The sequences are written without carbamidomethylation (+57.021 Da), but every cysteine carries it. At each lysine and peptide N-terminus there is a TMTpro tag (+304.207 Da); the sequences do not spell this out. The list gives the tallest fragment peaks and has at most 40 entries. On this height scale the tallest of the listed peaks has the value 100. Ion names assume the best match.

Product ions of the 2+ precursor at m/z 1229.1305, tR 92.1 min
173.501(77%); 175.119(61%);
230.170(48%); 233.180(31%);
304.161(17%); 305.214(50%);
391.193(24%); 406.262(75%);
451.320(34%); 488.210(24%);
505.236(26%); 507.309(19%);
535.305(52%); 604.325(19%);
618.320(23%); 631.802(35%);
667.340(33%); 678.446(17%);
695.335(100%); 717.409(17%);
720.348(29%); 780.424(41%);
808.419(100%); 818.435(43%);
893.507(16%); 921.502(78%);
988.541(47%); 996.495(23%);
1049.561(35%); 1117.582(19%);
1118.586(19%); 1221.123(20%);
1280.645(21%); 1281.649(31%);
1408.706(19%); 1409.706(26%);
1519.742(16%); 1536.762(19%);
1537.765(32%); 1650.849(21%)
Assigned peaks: 175.119 (y1 +R), 304.161 (y2 +E), 391.193 (y3 +S), 505.236 (y4 +N), 618.320 (y5 +L), 818.435 (y7 +SL), 988.541 (y9 +AV), 1117.582 (y10 +E), 1280.645 (y11 +Y), 1408.706 (y12 +Q), 1536.762 (y13 +Q), 406.262 (b1 +T), 535.305 (b2 +E), 695.335 (b3 +C), 808.419 (b4 +L), 921.502 (b5 +I), 1049.561 (b6 +Q), 488.210 (y4-NH3), 1519.742 (y13-NH3), 507.309 (a2), 667.340 (a3), 780.424 (a4), 893.507 (a5), 305.214 (intact tag), 1118.586 (y10 isotope), 1281.649 (y11 isotope), 1409.706 (y12 isotope), 1537.765 (y13 isotope)
Interpretation: TECLIQQYEAVSLLNSER
Posterior probability: 99%
Runners-up: none
Chemical formula: C99[13C]7H174N26[15N]2O36S | Explained intensity: 74% | Bonds covered: 15 of 17 | Source protein: Microtubule-actin cross-linking factor 1 (Macf1, D3ZHV2) | Protein positions: 3796-3813 | Protein's organism: Rattus norvegicus | Observed mass: 2456.246 Da | Residues the ladder does not order: A10-V11, S12-L13

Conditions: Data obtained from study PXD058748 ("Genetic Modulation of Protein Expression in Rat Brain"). This sample is of Rattus norvegicus origin. Conditions of this sample: material: whole brain. For digestion, trypsin was used. The measurements used Orbitrap Fusion as the mass spectrometer and HCD for fragmentation.